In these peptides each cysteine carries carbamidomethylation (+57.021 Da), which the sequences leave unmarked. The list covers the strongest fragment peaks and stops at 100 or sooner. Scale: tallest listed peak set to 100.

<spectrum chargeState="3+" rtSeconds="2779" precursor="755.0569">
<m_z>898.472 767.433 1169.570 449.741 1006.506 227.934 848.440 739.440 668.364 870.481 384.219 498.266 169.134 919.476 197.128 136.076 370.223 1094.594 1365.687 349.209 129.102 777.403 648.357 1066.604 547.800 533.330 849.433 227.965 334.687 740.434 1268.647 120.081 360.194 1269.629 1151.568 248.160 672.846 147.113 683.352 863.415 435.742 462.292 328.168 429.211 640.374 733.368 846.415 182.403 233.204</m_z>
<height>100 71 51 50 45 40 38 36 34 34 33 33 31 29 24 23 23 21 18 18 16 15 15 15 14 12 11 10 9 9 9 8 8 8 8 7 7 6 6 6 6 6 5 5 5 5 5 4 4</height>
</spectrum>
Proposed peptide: HRGFLGVMPVYSAAEDALTTK
Estimated probability: 0.99
PTMs: none | Monoisotopic mass: 2262.1467 Da | Cleavages seen: 15 of 20 | Source protein: Ketimine reductase mu-crystallin (Crym, G5BV92) | Location: 55-75 | Taxon: Heterocephalus glaber | Stretches of unproven order: H1-G6
Ions assigned: 120.08 = imm. F, 129.10 = y1-18, 136.08 = imm. Y, 147.11 = y1, 169.13 = int. PV-28, 197.13 = int. PV, 248.16 = y2, 328.17 = int. VMP, 334.69 = b6^2, 349.21 = y3, 360.19 = int. PVY, 384.22 = b7^2, 449.74 = b8^2, 462.29 = y4, 533.33 = y5, 547.80 = b10^2, 648.36 = y6, 668.36 = b6, 672.85 = b12^2, 683.35 = y13^2, 739.44 = a7, 767.43 = b7, 777.40 = y7, 848.44 = y8, 870.48 = a8, 898.47 = b8, 919.48 = y9, 1006.51 = y10, 1066.60 = a10, 1094.59 = b10, 1151.57 = y11-18, 1169.57 = y11, 1268.65 = y12, 1365.69 = y13

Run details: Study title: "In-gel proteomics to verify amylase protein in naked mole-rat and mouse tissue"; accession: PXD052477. Species listed for the study: Mus musculus and Heterocephalus glaber. The study asks how naked mole-rat hearts handle glycogen under anoxia and whether amylase protein is present in naked mole-rat and mouse organs. Heart, liver and brain homogenates from both species were separated by SDS-PAGE, and bands in the expected amylase size ranges were excised and analysed by proteomics to verify amylase. Experimental condition: extract: in-gel tryptic digest. Digestion protease: trypsin. Fragmentation was carried out by HCD, with Orbitrap Exploris 480 as the instrument.